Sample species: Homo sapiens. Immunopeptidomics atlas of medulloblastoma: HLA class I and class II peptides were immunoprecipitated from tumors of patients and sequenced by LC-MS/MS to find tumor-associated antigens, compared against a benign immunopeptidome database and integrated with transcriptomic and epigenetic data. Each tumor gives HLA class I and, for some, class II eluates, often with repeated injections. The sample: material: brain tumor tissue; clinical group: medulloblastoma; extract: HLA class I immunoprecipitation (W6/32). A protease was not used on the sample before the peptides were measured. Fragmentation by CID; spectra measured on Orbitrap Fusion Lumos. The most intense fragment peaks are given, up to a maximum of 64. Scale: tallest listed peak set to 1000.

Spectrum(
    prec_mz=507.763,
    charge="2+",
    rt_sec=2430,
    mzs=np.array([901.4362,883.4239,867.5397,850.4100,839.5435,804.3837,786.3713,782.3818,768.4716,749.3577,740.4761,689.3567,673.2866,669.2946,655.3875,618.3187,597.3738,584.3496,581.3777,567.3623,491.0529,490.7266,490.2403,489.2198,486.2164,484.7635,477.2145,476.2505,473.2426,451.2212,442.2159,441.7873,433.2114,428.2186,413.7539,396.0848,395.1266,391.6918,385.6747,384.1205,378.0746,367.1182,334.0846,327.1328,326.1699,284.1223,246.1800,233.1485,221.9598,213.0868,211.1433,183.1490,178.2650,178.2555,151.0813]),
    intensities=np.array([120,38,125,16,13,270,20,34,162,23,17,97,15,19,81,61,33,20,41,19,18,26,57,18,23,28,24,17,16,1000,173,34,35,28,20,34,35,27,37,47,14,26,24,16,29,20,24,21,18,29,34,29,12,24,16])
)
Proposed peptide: LPDANRDTL - 0.99
Calculated monoisotopic mass: 1013.5142 Da
Protein match: Rho GTPase-activating protein 18 (ARHGAP18, Q8N392)
Residues: 446-454
Neutral mass: 1013.511 Da
Order not shown by the fragments: N5-D7
Marked peaks:
451.2212 y8^2
804.3837 y7
442.2159 b8^2
901.4362 y8
689.3567 y6
618.3187 y5
883.4239 b8
433.2114 b8-H2O^2
211.1433 b2
782.3818 b7
326.1699 b3
213.0868 internal PD
183.1490 a2
391.6918 b7^2
233.1485 y2
284.1223 internal PDA
786.3713 y7-H2O
669.2946 internal PDANRD